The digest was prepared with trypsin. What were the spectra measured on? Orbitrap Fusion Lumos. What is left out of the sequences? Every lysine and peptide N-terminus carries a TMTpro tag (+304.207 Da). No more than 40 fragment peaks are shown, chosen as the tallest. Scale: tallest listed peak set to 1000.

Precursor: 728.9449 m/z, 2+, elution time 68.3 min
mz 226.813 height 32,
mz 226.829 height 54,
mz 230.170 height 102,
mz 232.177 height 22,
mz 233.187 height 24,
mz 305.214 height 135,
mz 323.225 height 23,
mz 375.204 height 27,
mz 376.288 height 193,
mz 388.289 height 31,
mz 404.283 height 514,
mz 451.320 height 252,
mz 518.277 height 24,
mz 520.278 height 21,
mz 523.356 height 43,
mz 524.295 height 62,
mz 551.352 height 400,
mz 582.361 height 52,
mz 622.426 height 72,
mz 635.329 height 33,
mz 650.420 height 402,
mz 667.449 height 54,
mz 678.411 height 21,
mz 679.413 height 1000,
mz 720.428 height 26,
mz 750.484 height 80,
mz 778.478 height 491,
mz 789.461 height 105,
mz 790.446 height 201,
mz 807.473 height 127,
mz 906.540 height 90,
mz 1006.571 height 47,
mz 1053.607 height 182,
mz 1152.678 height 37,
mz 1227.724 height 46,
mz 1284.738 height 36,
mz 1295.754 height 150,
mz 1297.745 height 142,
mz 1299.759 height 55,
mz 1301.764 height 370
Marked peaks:
* 451.320 = y1+
* 582.361 = y2+
* 679.413 = y3+
* 807.473 = y4+
* 906.540 = y5+
* 1053.607 = y6+
* 404.283 = b1+
* 551.352 = b2+
* 650.420 = b3+
* 778.478 = b4+
* 1006.571 = b6+
* 789.461 = y4-H2O+
* 790.446 = y4-NH3+
* 376.288 = a1+
* 523.356 = a2+
* 622.426 = a3+
* 750.484 = a4+
* 720.428 = p-NH3++
* 375.204 = int. FVQ
* 305.214 = tag ion
Best candidate: VFVQPMK (99%)
Monoisotopic mass: 1455.8769 Da | Matched intensity: 77% | Cleavages seen: 6 of 6